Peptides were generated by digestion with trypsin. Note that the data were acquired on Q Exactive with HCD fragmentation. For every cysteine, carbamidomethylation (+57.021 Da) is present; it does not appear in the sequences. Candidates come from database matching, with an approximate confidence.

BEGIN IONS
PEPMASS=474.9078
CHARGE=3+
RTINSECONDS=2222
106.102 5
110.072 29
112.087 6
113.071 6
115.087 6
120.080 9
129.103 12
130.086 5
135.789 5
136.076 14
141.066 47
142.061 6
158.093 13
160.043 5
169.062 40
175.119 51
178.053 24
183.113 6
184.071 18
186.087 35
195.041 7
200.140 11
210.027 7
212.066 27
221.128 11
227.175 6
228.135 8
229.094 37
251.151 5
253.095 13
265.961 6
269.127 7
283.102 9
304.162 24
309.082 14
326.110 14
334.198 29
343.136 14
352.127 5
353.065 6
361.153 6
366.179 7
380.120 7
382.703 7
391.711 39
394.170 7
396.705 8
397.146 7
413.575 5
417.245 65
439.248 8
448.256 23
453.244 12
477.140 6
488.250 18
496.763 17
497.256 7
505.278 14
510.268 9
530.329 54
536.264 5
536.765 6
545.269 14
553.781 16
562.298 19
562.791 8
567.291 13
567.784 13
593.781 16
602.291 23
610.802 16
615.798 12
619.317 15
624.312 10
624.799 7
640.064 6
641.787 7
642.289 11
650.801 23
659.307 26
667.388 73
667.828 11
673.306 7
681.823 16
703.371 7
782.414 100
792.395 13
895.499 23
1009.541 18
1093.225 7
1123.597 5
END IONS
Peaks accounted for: 175.119 y1; 304.162 y2; 417.245 y3; 530.329 y4; 667.388 y5; 334.198 y5²⁺; 782.414 y6; 391.711 y6²⁺; 895.499 y7; 448.256 y7²⁺; 1009.541 y8; 505.278 y8²⁺; 562.298 y9²⁺; 619.317 y10²⁺; 186.087 b2; 624.799 b11²⁺; 382.703 y6-H2O²⁺; 439.248 y7-H2O²⁺; 496.763 y8-NH3²⁺; 553.781 y9-NH3²⁺; 610.802 y10-NH3²⁺; 667.828 y11-NH3²⁺; 169.062 b2-NH3; 283.102 b3-NH3; 397.146 b4-NH3; 615.798 b11-H2O²⁺; 158.093 a2; 200.140 int NI-CO; 227.175 int LL; 228.135 int NI; 229.094 int NN; 251.151 int HL; 253.095 int DH; 343.136 int NNN; 366.179 int IDH; 110.072 H immonium; 112.087 R-NH3 immonium
Assignment: ANNNNIDHLLER
P(correct): 0.99
Modified residues: none
Error: +0.3 ppm
Intensity explained: 60%